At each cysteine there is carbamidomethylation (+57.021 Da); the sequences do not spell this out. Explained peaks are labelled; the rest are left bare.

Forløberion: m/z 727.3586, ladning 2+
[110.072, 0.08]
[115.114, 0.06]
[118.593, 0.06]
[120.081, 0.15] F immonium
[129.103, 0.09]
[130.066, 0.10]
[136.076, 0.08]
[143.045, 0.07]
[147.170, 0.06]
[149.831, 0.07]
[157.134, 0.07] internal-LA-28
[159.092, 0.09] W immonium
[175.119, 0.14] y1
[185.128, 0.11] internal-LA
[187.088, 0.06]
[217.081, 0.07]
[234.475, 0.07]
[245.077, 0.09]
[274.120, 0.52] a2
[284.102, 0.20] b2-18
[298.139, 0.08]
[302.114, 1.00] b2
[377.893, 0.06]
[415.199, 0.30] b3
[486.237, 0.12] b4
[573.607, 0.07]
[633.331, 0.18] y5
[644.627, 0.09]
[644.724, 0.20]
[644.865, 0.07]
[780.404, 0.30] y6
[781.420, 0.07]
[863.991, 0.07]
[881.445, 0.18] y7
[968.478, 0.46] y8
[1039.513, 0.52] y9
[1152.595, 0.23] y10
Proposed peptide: DWLASTFTQQTR
Confidence in the match: almost certain, 99%
Next best: none found
Molecular formula: C64H96N18O21
Precursor mass error: +2.0 ppm
Intensity explained: 73%
Protein: Dual specificity calcium/calmodulin-dependent 3',5'-cyclic nucleotide phosphodiesterase 1B (Pde1b, Q01065)
Taxon: Mus musculus
Neutral mass: 1452.703 Da
Order not shown by the fragments: D1-W2, T8-T11

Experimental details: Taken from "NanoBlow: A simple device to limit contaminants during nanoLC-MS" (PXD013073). Sample source (organism): Mus musculus. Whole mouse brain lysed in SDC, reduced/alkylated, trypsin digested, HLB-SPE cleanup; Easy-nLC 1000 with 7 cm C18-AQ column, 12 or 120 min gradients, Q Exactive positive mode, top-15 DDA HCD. Sample conditions: material: brain tryptic digest; dose: 100 ng peptide injected. Proteins were cut into peptides with trypsin. Data were collected with HCD fragmentation on Q Exactive.